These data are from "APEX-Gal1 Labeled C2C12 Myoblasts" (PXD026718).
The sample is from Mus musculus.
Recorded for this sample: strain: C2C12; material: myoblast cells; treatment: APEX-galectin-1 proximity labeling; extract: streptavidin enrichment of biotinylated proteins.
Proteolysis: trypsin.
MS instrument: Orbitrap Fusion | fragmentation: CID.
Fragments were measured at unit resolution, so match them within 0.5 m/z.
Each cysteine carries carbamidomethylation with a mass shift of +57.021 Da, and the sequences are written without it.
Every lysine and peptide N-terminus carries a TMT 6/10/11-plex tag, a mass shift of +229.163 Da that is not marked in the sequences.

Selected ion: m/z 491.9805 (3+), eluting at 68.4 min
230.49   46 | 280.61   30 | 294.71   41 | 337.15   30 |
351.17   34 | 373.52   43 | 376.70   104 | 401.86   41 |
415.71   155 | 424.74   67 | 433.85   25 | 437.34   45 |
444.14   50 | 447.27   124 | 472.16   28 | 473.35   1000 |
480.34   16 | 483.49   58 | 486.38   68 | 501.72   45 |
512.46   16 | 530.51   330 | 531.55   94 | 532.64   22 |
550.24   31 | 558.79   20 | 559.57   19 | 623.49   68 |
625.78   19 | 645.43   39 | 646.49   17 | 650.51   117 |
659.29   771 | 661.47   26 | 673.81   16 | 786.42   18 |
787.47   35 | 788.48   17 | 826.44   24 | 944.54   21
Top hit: SRIDQLKR
Chance of being right: 0.60
Could also be: KLEDGPK (0.20); PTTGRSLKR (0.05)
The fragments do not clearly separate these candidates.
Precursor neutral mass: 1472.920 Da
Fragment annotation for the leading candidate: 645.43 [y3 +LKR]; 473.35 [b2 +SR]; 351.17 [b4(2+) +ID]; 415.71 [b5(2+) +Q]; 650.51 [b7(2+) +LK]; 646.49 [y3+i]